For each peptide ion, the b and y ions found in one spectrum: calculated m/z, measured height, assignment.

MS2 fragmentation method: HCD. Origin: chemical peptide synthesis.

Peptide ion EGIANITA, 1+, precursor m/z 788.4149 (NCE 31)
[187.071,42] [b2]
[191.103,20] [y2]
[300.155,85] [b3]
[371.193,35] [b4]
[485.235,100] [b5]
[598.320,55] [b6]
[699.367,11] [b7]

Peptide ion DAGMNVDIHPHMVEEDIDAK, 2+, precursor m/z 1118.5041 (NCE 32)
[147.113,17] [y1]
[187.071,7] [b2]
[218.150,55] [y2]
[244.093,40] [b3]
[333.177,34] [y3]
[375.133,14] [b4]
[446.261,23] [y4]
[489.176,18] [b5]
[561.288,16] [y5]
[588.245,26] [b6]
[594.267,11] [b11^2]
[642.300,5] [y11^2]
[659.787,2] [b12^2]
[690.330,10] [y6]
[703.272,27] [b7]
[709.321,2] [b13^2]
[710.830,3] [y12^2]
[767.372,7] [y13^2]
[773.842,3] [b14^2]
[816.356,17] [b8]
[819.373,15] [y7]
[824.885,5] [y14^2]
[838.364,29] [b15^2]
[874.420,4] [y15^2]
[895.877,17] [b16^2]
[918.441,16] [y8]
[931.441,6] [y16^2]
[952.419,9] [b17^2]
[953.415,49] [b9]
[996.961,4] [y17^2]
[1009.933,20] [b18^2]
[1025.472,8] [y18^2]
[1045.451,7] [b19^2]
[1049.482,17] [y9]
[1050.467,7] [b10]
[1060.991,9] [y19^2]
[1186.541,23] [y10]
[1187.526,15] [b11]
[1283.594,100] [y11]
[1318.567,9] [b12]
[1417.635,11] [b13]
[1420.653,20] [y12]
[1533.737,10] [y13]
[1546.678,4] [b14]
[1648.764,13] [y14]
[1675.720,5] [b15]
[1747.832,2] [y15]
[1790.747,12] [b16]
[1861.875,2] [y16]
[1903.831,4] [b17]

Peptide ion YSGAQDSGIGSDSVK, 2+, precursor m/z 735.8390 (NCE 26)
[147.113,17] [y1]
[246.181,3] [y2]
[251.103,31] [b2]
[308.124,28] [b3]
[333.213,12] [y3]
[379.161,25] [b4]
[448.240,7] [y4]
[507.220,19] [b5]
[535.272,12] [y5]
[546.762,14] [y11^2]
[582.281,4] [y12^2]
[592.294,79] [y6]
[610.791,17] [y13^2]
[622.247,16] [b6]
[654.307,28] [y14^2]
[705.378,14] [y7]
[762.399,45] [y8]
[766.300,3] [b8]
[849.431,63] [y9]
[879.384,7] [b9]
[964.458,100] [y10]
[1092.517,55] [y11]
[1163.554,14] [y12]
[1220.575,48] [y13]
[1307.607,14] [y14]

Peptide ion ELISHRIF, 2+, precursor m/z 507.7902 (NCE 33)
[166.086,3] [y1]
[243.134,30] [b2]
[279.170,2] [y2]
[286.669,7] [y4^2]
[330.185,20] [y5^2]
[368.709,4] [b6^2]
[386.727,17] [y6^2]
[425.251,5] [b7^2]
[435.271,9] [y3]
[443.269,8] [y7^2]
[572.330,27] [y4]
[659.362,100] [y5]
[736.410,3] [b6]
[772.446,56] [y6]

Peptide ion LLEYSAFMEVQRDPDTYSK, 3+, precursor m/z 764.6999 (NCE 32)
[147.113,29] [y1]
[199.108,6] [y3^2]
[227.175,100] [b2]
[234.145,46] [y2]
[307.145,2] [y5^2]
[356.218,27] [b3]
[397.208,19] [y3]
[498.256,42] [y4]
[604.799,4] [y10^2]
[669.320,10] [y11^2]
[710.336,77] [y6]
[734.840,17] [y12^2]
[808.375,29] [y13^2]
[825.362,6] [y7]
[843.893,27] [y14^2]
[887.409,48] [y15^2]
[968.941,52] [y16^2]
[981.464,6] [y8]
[1033.462,58] [y17^2]
[1090.004,12] [y18^2]
[1109.522,10] [y9]
[1208.591,8] [y10]
[1337.633,8] [y11]
[1468.674,6] [y12]
[1615.742,4] [y13]

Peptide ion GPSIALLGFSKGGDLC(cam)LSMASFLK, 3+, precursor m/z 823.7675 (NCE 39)
[147.113,62] [y1]
[155.081,66] [b2]
[242.114,100] [b3]
[260.197,52] [y2]
[355.198,10] [b4]
[407.265,24] [y3]
[426.235,12] [b5]
[494.297,78] [y4]
[539.319,6] [b6]
[565.334,35] [y5]
[696.375,22] [y6]
[763.889,11] [y14^2]
[783.407,49] [y7]
[807.405,7] [y15^2]
[896.491,17] [y8]
[909.450,8] [y17^2]
[1056.522,24] [y9]
[1105.553,7] [b22^2]
[1169.606,16] [y10]
[1341.654,10] [y12]
[1398.676,34] [y13]
[1613.803,9] [y15]

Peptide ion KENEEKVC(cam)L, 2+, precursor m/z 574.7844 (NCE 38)
[132.102,8] [y1]
[258.145,23] [b2]
[292.133,100] [y2]
[372.188,8] [b3]
[391.201,6] [y3]
[429.222,8] [b7^2]
[501.230,16] [b4]
[509.237,6] [b8^2]
[519.296,17] [y4]
[630.273,27] [b5]
[648.339,9] [y5]
[758.368,33] [b6]
[857.436,14] [b7]
[891.424,11] [y7]
[1020.467,8] [y8]

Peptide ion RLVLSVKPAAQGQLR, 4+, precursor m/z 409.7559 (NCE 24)
[175.119,12] [y1]
[208.634,1] [y3^2]
[237.145,2] [y4^2]
[270.192,11] [b2]
[285.192,2] [b5^2]
[288.203,23] [y2]
[301.174,3] [y5^2]
[369.261,59] [b3]
[385.560,1] [y11^3]
[407.587,2] [b12^3]
[416.262,15] [y3]
[420.738,4] [y8^2]
[447.300,4] [b8^2]
[473.283,100] [y4]
[482.345,23] [b4]
[482.819,45] [b9^2]
[484.785,9] [y9^2]
[518.337,53] [b10^2]
[534.320,4] [y10^2]
[577.836,23] [y11^2]
[582.367,4] [b11^2]
[601.342,9] [y5]
[610.877,8] [b12^2]
[668.445,22] [b6]
[672.379,2] [y6]
[796.540,4] [b7]
[840.469,8] [y8]

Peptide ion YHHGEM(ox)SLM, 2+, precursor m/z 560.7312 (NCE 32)
[150.058,48] [y1]
[263.142,17] [y2]
[301.130,49] [b2]
[312.630,8] [b5^2]
[386.148,55] [b6^2]
[429.664,100] [b7^2]
[438.188,53] [b3]
[479.199,1] [y8^2]
[486.206,19] [b8^2]
[495.210,9] [b4]
[497.210,2] [y4]
[624.253,42] [b5]
[771.288,18] [b6]
[820.333,6] [y7]
[858.320,32] [b7]
[957.392,1] [y8]
[971.404,6] [b8]

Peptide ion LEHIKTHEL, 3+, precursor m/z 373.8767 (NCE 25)
[132.102,8] [y1]
[243.134,21] [b2]
[261.145,2] [y2]
[311.190,1] [b5^2]
[314.177,2] [y5^2]
[370.719,3] [y6^2]
[380.193,18] [b3]
[398.203,5] [y3]
[430.243,13] [b7^2]
[439.248,40] [y7^2]
[493.277,2] [b4]
[494.764,65] [b8^2]
[499.251,8] [y4]
[503.769,100] [y8^2]
[627.346,15] [y5]
[722.420,2] [b6]
[740.430,14] [y6]

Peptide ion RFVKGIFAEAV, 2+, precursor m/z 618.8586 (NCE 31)
[118.086,26] [y1]
[189.123,47] [y2]
[304.177,4] [b2]
[318.166,9] [y3]
[351.227,2] [b6^2]
[403.245,32] [b3]
[424.761,9] [b7^2]
[460.279,27] [b8^2]
[467.274,3] [y9^2]
[524.801,85] [b9^2]
[531.340,25] [b4]
[536.271,5] [y5]
[560.319,100] [b10^2]
[588.362,8] [b5]
[701.446,41] [b6]
[834.472,5] [y8]
[848.514,33] [b7]
[919.551,35] [b8]
[1048.594,32] [b9]
[1119.631,5] [b10]

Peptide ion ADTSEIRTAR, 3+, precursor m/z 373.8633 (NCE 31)
[175.119,16] [y1]
[187.071,11] [b2]
[246.156,3] [y2]
[252.156,2] [y4^2]
[308.698,27] [y5^2]
[347.204,5] [y3]
[373.219,7] [y6^2]
[416.735,27] [y7^2]
[467.259,100] [y8^2]
[524.773,53] [y9^2]
[874.427,1] [b8]